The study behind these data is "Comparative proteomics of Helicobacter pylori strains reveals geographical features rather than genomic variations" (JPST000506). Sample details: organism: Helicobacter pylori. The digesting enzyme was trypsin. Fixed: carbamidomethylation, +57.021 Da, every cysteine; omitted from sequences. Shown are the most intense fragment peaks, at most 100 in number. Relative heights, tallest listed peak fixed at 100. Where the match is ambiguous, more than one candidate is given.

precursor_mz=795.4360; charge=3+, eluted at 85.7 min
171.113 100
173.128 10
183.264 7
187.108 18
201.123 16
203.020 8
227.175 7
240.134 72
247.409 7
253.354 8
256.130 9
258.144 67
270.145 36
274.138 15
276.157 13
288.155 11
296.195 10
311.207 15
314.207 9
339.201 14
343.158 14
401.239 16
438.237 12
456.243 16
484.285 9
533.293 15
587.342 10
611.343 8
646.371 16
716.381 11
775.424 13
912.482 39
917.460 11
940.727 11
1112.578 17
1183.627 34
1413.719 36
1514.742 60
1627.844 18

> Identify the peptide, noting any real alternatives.
AVSVSSLLLTTEATVHEIKEEK [near certain]

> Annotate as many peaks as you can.
276.157 y2 | 533.293 y4 | 646.371 y5 | 775.424 y6 | 912.482 y7 | 1112.578 y9 | 1183.627 y10 | 1413.719 y12 | 1514.742 y13 | 1627.844 y14 | 171.113 b2 | 258.144 b3 | 240.134 b3-H2O | 339.201 b4-H2O | 173.128 internal SL-CO | 187.108 internal VS | 201.123 internal SL | 227.175 internal LL | 256.130 internal SVS-H2O | 270.145 internal SSL-H2O | 274.138 internal SVS | 288.155 internal SSL | 296.195 internal SLL-H2O | 314.207 internal SLL | 401.239 internal SSLL

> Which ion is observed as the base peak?
m/z 171.113 corresponds to b2, i.e. the first 2 residues (AV), charge 1+.

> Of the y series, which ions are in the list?
y2, y4, y5, y6, y7, y9, y10, y12, y13 and y14.

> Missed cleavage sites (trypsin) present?
Yes: after K19 (1 in all).

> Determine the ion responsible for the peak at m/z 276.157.
The signal at m/z 276.157 corresponds to y2, namely the last 2 residues (EK), charge 1+.